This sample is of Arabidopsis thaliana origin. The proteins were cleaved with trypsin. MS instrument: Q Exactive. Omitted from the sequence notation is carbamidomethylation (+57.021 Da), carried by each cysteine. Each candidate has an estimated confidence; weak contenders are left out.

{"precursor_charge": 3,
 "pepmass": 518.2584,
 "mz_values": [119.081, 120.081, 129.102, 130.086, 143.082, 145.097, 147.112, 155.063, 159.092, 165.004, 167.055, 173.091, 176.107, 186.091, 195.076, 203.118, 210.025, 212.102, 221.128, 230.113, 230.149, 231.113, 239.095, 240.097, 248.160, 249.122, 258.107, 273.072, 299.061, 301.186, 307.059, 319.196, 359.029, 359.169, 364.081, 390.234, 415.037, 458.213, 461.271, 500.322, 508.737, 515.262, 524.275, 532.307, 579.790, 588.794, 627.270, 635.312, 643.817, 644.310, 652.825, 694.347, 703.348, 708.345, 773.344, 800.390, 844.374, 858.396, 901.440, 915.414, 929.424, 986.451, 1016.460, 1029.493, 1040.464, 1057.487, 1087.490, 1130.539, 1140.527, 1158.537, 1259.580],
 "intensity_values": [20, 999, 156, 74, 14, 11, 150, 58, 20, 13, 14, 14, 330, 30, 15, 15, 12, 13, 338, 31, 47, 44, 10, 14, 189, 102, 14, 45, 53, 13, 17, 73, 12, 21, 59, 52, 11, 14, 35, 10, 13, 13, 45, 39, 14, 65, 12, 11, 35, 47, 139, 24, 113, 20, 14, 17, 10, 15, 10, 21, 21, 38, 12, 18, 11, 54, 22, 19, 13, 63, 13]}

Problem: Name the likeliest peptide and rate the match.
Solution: FTQETREEAAAATK (confidence 0.99)

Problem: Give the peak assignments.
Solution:
  120.08 immonium F
  129.10 y1-H2O
  130.09 y1-NH3
  143.08 int(AA)
  145.10 int(AT-CO)
  147.11 y1
  173.09 int(AT)
  212.10 int(TQ-H2O)
  221.13 a2
  230.11 int(TQ)
  230.15 y2-H2O
  231.11 b2-H2O
  240.10 int(QE-H2O)
  248.16 y2
  249.12 b2
  258.11 int(QE)
  301.19 y3-H2O
  319.20 y3
  359.17 b3-H2O
  390.23 y4
  461.27 y5
  524.28 y10^2+
  532.31 y6
  579.79 y11-H2O^2+
  588.79 y11^2+
  643.82 y12-H2O^2+
  652.83 y12^2+
  694.35 y13-H2O^2+
  703.35 y13^2+